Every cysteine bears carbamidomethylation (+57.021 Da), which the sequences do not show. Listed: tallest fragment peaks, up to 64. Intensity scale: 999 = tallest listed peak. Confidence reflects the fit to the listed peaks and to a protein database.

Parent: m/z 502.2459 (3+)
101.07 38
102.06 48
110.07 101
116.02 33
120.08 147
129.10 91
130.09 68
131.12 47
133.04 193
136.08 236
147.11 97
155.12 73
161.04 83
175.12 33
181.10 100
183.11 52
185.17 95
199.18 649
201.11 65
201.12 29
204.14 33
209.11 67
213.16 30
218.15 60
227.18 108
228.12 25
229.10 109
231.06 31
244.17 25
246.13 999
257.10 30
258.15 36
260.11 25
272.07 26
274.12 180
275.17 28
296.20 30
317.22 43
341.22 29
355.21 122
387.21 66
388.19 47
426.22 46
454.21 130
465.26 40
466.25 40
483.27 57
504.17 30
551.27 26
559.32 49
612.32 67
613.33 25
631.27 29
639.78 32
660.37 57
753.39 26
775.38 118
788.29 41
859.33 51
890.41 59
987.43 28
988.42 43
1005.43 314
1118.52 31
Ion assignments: 147.11: y1; 218.15: y2; 355.21: y3; 483.27: y4; 612.32: y5; 775.38: y6; 388.19: y6(2+); 890.41: y7; 1005.43: y8; 1118.52: y9; 639.78: y10(2+); 227.18: b2; 387.21: b3; 129.10: y1-18; 130.09: y1-17; 201.12: y2-17; 465.26: y4-18; 466.25: y4-17; 987.43: y8-18; 631.27: y10-17(2+); 199.18: a2; 209.11: HA internal; 231.06: N[Deamidated]D internal; 246.13: IC-28 internal; 274.12: IC internal; 101.07: Imm-Q; 102.06: Imm-E; 110.07: Imm-H; 133.04: Imm-C(cam); 136.08: Imm-Y
Potential peptides:
- LICIN[Deamidated]DYEQHAK 0.99
Mods: deamidation on N5; Share of listed intensity explained: 70%; Protein match: 2-Hydroxyacid oxidase 1 (HAO1, Q9UJM8); Protein positions: 5-16; Taxon: Homo sapiens; Precursor neutral mass: 1503.716 Da; Order taken from the database: none

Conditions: The biological material was derived from Homo sapiens. Sample details: method: Q Exactive, LC-MS/MS. Digestion was done with trypsin. The experiment used HCD for fragmentation.